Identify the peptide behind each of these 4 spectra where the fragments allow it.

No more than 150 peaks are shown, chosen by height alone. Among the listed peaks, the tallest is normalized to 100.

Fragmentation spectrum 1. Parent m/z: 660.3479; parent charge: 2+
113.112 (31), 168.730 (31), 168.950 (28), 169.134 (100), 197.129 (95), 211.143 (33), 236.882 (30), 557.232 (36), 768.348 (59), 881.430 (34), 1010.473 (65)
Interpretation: IPVEISVYEDR
Assignment confidence: highly likely
Labelled peaks:
- y6, 768.35
- y7, 881.43
- y8, 1010.47
- b2, 211.14

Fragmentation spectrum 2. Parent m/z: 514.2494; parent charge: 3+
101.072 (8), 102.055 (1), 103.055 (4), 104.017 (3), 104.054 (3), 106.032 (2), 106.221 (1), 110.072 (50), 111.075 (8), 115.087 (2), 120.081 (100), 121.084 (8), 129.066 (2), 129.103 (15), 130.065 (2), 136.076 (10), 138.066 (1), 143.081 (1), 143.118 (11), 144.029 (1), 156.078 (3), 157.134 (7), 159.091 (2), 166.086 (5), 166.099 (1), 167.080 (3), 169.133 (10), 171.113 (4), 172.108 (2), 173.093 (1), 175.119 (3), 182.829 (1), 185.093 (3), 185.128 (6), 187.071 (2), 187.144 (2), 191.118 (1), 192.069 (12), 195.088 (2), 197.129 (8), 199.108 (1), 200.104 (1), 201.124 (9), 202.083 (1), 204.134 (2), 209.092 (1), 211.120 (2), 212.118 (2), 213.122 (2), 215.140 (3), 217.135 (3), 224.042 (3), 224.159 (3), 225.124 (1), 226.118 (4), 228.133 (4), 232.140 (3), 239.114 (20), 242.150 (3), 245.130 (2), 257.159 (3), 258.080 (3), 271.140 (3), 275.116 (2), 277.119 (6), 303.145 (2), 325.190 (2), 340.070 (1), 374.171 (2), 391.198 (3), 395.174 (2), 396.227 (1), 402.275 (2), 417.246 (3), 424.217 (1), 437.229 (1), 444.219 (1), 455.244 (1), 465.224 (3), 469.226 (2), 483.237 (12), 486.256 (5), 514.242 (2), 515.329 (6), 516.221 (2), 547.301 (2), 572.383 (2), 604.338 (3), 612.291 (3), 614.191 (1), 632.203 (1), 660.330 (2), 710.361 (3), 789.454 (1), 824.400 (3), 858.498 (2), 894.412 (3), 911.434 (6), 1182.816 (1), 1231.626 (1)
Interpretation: HTPFFSNYRPQF
Assignment confidence: almost certain
Labelled peaks:
- y1, 166.09
- y3, 391.20
- y4, 547.30
- y5, 710.36
- y6, 824.40
- y7, 911.43
- b2, 239.11
- b4, 483.24
- y2-NH3, 277.12
- y3-NH3, 374.17
- y7-NH3, 894.41
- b4-H2O, 465.22
- b5-H2O, 612.29
- a2, 211.12
- a4, 455.24
- TP-CO internal, 171.11
- TP internal, 199.11
- SN internal, 202.08
- PF-CO internal, 217.14
- PQ internal, 226.12
- PF internal, 245.13
- imm Q, 101.07
- imm H, 110.07
- imm F, 120.08
- imm Y, 136.08
- imm H M+1, 111.08
- imm F M+1, 121.08

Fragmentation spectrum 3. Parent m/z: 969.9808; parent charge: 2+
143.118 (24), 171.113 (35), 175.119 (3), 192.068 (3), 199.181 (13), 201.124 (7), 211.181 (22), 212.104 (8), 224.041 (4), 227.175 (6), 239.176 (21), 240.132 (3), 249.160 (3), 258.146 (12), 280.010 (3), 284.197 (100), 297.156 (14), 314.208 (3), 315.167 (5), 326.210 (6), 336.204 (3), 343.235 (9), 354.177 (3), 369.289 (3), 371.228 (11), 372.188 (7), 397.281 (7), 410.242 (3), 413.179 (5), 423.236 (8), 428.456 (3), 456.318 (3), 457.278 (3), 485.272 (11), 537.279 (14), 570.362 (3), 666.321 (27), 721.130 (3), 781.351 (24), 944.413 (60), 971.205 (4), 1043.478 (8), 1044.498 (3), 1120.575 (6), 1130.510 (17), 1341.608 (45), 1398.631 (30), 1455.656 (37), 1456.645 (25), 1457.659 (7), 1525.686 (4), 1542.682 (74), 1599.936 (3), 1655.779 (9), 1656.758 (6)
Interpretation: GIILSGGPNSVYDENSFR[Methyl]
Assignment confidence: more likely than not
Labelled peaks:
- y2, 336.20
- y3, 423.24
- y4, 537.28
- y5, 666.32
- y6, 781.35
- y7, 944.41
- y8, 1043.48
- y9, 1130.51
- y11, 1341.61
- y12, 1398.63
- y13, 1455.66
- y14, 1542.68
- y15, 1655.78
- b2, 171.11
- b3, 284.20
- b4, 397.28
- a2, 143.12
- a4, 369.29
- II-CO internal, 199.18
- LS internal, 201.12
- PN internal, 212.10
- II internal, 227.18
- LSG-H2O internal, 240.13
- LSG internal, 258.15
- ILS internal, 314.21
- LSGG internal, 315.17
- ILSG internal, 371.23

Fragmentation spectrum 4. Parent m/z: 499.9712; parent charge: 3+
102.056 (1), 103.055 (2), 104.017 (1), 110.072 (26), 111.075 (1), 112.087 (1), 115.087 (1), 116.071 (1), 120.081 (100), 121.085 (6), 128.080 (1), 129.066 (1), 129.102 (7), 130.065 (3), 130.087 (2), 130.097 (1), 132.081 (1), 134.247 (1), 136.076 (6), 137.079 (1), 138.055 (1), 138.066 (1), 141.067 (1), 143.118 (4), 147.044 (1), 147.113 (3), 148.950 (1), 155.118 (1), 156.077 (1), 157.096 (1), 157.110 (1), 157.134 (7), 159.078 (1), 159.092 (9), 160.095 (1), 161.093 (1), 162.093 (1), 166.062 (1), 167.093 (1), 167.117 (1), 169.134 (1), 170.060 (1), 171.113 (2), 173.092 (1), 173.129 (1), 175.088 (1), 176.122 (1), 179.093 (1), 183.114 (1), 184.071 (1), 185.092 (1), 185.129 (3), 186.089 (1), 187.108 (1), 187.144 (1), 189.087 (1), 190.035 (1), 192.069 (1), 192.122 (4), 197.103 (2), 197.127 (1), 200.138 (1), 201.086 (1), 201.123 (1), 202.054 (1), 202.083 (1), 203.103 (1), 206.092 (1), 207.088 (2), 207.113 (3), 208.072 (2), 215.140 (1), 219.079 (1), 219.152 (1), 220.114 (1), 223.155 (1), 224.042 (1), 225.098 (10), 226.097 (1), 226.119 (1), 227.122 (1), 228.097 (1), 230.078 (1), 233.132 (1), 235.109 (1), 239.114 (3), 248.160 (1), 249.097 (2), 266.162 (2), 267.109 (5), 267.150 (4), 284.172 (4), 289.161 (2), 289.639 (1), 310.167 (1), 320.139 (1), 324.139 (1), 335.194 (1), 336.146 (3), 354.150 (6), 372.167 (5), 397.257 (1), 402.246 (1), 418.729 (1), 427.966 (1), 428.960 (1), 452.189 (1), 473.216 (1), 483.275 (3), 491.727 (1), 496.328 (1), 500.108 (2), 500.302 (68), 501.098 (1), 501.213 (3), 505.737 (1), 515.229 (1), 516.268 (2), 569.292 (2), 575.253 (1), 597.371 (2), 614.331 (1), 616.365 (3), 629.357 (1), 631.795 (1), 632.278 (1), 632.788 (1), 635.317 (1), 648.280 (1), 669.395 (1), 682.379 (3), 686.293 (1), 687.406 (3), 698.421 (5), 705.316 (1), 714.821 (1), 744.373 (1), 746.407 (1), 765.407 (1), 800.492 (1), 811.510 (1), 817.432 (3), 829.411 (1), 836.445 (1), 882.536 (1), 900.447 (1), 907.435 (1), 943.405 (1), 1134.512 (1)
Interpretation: KTTLTAAITTVLHK
Assignment confidence: almost certain
Labelled peaks:
- y1, 147.11
- y2, 284.17
- y3, 397.26
- y4, 496.33
- y5, 597.37
- y6, 698.42
- y7, 811.51
- y8, 882.54
- b6, 616.37
- b7, 687.41
- b8, 800.49
- y1-H2O, 129.10
- y1-NH3, 130.09
- y2-H2O, 266.16
- b3-H2O^2, 157.10
- b7-H2O, 669.40
- imm H, 110.07
- imm H M+1, 111.08

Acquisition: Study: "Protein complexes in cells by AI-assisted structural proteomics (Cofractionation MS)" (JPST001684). The specimen is from Bacillus subtilis subsp. subtilis str. 168. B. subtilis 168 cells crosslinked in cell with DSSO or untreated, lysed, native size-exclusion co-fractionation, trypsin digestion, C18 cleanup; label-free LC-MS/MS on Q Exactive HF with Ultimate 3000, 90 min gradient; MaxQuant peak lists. Peptides were generated by digestion with trypsin.